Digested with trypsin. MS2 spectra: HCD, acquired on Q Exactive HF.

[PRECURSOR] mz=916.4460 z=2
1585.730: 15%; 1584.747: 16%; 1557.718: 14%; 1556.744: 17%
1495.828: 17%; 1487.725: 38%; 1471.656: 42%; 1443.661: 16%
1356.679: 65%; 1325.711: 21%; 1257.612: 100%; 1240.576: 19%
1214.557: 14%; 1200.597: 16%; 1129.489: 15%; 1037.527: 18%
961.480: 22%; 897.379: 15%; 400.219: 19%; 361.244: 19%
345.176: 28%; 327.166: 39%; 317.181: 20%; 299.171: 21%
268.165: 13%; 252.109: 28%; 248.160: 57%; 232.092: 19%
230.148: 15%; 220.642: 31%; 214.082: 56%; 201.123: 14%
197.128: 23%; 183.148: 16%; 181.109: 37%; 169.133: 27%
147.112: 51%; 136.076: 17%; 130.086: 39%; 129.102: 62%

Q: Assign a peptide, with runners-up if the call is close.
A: GSSLMVGYFRDEELTK
Match probability: 0.99

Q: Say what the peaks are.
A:
147.11	y1
248.16	y2
361.24	y3
1037.53	y8
1200.60	y9
1257.61	y10
1356.68	y11
1487.73	y12
232.09	b3
345.18	b4
1471.66	b13
1584.75	b14
129.10	y1-H2O
130.09	y1-NH3
230.15	y2-H2O
1240.58	y10-NH3
214.08	b3-H2O
327.17	b4-H2O
317.18	a4
1443.66	a13
1556.74	a14
201.12	SL internal
136.08	immonium Y

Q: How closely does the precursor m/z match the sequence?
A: The error is -2.6 ppm, given a calculated m/z of 916.4484.

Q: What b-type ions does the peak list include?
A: b3, b4, b13 and b14.

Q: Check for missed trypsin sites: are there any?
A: The sequence shows 1: after R10.